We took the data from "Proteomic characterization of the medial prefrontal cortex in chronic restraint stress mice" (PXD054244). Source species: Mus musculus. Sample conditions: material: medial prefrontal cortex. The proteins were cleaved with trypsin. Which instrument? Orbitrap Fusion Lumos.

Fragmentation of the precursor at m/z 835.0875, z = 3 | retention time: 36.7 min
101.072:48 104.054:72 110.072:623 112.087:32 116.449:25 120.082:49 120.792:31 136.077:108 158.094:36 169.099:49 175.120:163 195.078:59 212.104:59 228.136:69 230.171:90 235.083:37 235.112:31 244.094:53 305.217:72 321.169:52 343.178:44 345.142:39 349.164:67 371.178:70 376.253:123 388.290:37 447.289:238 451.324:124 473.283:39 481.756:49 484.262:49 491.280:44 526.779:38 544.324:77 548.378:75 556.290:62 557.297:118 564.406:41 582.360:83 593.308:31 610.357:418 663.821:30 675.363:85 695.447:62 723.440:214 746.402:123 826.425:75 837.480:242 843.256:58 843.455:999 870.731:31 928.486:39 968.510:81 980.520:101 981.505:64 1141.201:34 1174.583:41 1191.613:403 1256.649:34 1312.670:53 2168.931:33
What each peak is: 843.455 is y8, 110.072 is Imm-H, 610.357 is b3, 1191.613 is y11, 837.480 is b5, 447.289 is b2, 723.440 is b4, 175.120 is y1, 746.402 is y7, 376.253 is b1, 136.077 is Imm-Y, 980.520 is y9, 675.363 is y6, 582.360 is a3, 544.324 is y5, 826.425 is y8-NH3, 305.217 is intact tag, 104.054 is Imm-M, 371.178 is int. PAMA, 228.136 is int. LN, 349.164 is int. PNH, 695.447 is a4, 212.104 is int. PN, 244.094 is int. QD, 1312.670 is b9, 484.262 is int. PAMAL, 169.099 is int. PA, 101.072 is Imm-Q, 343.178 is y3-NH3, 1174.583 is y11-NH3, 473.283 is y4, 345.142 is int. TQD, 158.094 is y1-NH3, 112.087 is Imm-R-NH3
Candidate: (tmtpro)-AAYLNMTQDPNHPAMALNAR (fairly high)
PTMs: a TMTpro tag on the N-terminus | Elemental formula: C101[13C]7H172N30[15N]2O32S2 | Precursor error: -1.0 ppm | Share of listed intensity explained: 78% | Protein: Chromodomain-helicase-DNA-binding protein 5 (Chd5, A2A8L1) | Taxon: Mus musculus | Precursor neutral mass: 2502.241 Da